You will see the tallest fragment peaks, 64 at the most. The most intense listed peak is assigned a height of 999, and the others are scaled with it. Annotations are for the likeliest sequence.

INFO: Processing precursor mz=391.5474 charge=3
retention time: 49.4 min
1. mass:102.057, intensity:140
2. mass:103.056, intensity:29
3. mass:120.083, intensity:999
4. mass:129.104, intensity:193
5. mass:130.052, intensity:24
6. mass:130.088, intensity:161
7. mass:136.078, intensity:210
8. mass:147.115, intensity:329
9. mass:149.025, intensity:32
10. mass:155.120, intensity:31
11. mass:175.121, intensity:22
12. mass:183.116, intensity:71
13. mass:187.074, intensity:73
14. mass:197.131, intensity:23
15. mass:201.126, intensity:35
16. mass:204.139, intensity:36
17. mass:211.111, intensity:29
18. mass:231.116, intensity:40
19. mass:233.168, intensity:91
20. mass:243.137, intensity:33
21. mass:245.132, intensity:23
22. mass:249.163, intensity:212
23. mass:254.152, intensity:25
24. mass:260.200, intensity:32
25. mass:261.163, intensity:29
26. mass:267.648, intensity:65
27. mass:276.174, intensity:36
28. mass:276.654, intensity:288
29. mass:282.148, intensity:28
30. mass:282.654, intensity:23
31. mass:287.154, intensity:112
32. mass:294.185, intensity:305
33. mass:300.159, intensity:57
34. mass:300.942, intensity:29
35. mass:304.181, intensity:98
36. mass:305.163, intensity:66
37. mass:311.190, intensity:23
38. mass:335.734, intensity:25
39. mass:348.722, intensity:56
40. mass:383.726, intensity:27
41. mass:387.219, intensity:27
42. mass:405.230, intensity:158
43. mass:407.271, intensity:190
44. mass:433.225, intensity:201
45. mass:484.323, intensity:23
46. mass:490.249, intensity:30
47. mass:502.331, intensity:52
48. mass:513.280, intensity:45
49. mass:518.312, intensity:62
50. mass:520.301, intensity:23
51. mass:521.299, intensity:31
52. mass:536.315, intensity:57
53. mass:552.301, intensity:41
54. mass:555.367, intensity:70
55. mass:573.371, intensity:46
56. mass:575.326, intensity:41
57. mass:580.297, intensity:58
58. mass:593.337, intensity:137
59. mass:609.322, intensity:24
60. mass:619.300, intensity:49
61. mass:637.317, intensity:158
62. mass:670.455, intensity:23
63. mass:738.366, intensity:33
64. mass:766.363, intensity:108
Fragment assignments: y1 +K 147.115 | y2 +F 294.185 | y3 +L 407.271 | y3 2+ 204.139 | y4 +E 536.315 | y5 +G 593.337 | y8 2+ +REF 513.280 | b2 +FR 304.181 | b3 +E 433.225 | b4 +F 580.297 | b5 +G 637.317 | b6 +E 766.363 | y1-H2O 129.104 | y1-NH3 130.088 | y2-H2O 276.174 | y5-H2O 575.326 | b2-NH3 287.154 | a3 405.230 | a4 552.301 | a5 609.322 | a6 738.366 | internal GE 187.074 | internal LF-CO 233.168 | internal EL 243.137 | internal LF 261.163 | internal GEL-H2O 282.148 | internal GEL 300.159 | internal REFG 490.249 | Imm-E 102.057 | Imm-F 120.083
Peptide candidates:
  FREFGELFK (prob. 0.99)
Modified residues: none; Elemental formula: C57H81N13O14; Monoisotopic mass: 1171.6026 Da; Explained intensity: 68%; Cleavages seen: 8 of 8; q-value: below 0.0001

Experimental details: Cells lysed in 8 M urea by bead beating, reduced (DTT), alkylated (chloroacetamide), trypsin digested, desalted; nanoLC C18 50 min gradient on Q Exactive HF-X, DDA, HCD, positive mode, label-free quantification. Conditions of this sample: material: bacterial cells; medium: meat simulation medium; time: exponential growth phase. The digestion used trypsin. Precursors were fragmented using HCD; instrument: Q Exactive HF-X.